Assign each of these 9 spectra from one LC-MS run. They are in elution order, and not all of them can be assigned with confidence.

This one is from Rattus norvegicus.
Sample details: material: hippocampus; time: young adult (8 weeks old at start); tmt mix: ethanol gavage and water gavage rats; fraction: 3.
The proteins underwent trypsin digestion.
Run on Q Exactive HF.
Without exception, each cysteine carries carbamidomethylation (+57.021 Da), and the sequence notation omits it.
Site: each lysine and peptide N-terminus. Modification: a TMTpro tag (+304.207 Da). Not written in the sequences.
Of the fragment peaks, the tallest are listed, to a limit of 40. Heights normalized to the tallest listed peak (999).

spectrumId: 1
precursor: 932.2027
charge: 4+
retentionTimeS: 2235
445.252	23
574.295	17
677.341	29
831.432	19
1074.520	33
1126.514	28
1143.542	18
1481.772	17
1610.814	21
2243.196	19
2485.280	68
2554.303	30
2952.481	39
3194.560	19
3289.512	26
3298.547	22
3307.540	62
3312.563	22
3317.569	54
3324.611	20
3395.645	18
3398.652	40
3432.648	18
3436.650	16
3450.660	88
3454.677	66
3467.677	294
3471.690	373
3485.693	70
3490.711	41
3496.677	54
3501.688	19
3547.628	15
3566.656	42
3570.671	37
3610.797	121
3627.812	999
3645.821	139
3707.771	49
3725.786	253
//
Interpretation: no confident match

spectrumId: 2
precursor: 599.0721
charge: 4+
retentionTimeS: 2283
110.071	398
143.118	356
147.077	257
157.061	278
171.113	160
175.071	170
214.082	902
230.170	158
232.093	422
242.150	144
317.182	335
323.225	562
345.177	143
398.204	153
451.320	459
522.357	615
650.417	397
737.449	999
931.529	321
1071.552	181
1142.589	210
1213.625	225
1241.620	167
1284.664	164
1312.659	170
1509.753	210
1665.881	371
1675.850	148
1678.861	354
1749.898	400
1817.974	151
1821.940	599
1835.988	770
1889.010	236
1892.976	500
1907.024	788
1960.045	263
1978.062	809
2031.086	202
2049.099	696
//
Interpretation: SSGLAAAGLNSGGDGHSQAK
P(correct): 90%
Precursor mass error: +0.0 ppm
Peak identities:
m/z 737.45: y4
m/z 522.36: y2
m/z 451.32: y1
m/z 110.07: imm H
m/z 650.42: y3
m/z 931.53: y6
m/z 1142.59: y9-18
m/z 242.15: internal-GLA

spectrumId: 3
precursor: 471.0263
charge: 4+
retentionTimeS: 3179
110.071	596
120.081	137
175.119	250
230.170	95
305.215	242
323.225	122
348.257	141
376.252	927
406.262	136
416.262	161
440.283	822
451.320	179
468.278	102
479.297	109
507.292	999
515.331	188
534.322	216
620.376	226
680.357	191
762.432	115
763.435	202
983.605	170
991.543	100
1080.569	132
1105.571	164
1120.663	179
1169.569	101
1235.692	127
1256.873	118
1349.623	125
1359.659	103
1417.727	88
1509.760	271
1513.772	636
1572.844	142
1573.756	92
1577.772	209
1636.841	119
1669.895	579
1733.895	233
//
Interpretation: no peptide assigned

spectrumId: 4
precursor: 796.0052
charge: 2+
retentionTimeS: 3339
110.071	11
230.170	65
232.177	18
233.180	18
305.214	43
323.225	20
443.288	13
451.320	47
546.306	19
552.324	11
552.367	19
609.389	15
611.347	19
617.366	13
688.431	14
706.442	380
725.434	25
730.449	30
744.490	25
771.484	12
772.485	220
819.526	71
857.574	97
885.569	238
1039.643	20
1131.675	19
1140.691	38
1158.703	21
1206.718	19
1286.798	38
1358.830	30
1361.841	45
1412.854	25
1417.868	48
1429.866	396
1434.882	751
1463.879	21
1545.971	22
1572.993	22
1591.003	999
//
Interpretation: no reliable match

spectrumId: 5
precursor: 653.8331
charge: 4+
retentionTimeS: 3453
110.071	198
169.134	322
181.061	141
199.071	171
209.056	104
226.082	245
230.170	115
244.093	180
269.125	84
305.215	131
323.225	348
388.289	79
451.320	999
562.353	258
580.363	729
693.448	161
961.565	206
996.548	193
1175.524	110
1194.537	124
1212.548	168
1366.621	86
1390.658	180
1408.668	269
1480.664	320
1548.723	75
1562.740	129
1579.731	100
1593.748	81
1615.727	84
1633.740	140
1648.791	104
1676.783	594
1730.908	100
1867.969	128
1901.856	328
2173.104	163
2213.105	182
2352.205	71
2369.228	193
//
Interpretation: ENPVGTFHCSMSPGNLEK
P(correct): 60%
Peak identities:
m/z 451.32: y1
m/z 580.36: y2
m/z 1901.86: b15-18
m/z 1408.67: y10-18
m/z 562.35: y2-18
m/z 961.57: y6
m/z 110.07: imm H
m/z 693.45: y3
m/z 1633.74: b12-18
m/z 305.22: tag ion
m/z 269.13: internal-PGN

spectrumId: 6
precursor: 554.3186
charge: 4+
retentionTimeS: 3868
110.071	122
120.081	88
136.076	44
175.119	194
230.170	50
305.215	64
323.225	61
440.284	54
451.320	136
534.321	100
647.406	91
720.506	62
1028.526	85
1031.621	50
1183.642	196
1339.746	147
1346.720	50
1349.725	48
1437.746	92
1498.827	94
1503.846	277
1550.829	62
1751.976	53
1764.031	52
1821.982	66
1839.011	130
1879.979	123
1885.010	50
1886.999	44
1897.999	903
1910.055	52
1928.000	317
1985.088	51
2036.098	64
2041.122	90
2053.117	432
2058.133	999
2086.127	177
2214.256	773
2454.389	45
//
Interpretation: ALRWTVQTETSWK
P(correct): 35%
Peak identities:
m/z 2214.26: prec
m/z 1183.64: y7
m/z 451.32: y1
m/z 1839.01: y12
m/z 1821.98: y12-17
m/z 305.22: tag ion
m/z 323.23: b3(2+)
m/z 1031.62: b6

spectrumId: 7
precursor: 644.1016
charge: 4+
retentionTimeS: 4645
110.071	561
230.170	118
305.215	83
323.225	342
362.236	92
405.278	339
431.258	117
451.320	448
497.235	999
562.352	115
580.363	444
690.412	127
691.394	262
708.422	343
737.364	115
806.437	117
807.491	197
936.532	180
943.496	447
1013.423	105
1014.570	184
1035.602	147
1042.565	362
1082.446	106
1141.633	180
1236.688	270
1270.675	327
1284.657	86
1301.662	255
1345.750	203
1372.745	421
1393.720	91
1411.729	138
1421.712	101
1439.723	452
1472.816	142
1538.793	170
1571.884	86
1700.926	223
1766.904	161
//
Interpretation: GHFRTEYSLLEELENK
P(correct): 50%
Alternative assignments: GHFRTEYSLLEELNEK (confidence 15%)
The peaks leave doubt about the order of one residue pair.
Peak identities under the best match:
m/z 110.07: imm H
m/z 451.32: y1
m/z 807.49: y4
m/z 936.53: y5
m/z 1766.90: b12
m/z 362.24: b1
m/z 305.22: tag ion

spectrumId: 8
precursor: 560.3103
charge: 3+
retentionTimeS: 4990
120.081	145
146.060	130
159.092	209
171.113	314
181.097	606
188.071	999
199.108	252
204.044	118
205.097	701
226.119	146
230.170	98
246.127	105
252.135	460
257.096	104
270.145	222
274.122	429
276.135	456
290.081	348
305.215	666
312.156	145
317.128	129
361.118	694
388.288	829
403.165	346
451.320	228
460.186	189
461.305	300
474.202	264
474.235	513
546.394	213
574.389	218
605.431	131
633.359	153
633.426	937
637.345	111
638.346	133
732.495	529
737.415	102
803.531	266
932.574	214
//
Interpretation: unassigned

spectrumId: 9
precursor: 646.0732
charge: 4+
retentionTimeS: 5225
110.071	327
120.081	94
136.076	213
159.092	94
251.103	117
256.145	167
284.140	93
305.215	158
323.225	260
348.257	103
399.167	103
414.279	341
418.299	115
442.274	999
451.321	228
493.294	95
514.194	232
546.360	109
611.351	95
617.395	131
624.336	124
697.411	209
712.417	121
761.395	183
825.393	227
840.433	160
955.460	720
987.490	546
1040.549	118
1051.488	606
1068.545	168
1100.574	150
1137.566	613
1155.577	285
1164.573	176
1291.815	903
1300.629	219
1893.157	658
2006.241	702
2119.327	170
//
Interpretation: unassigned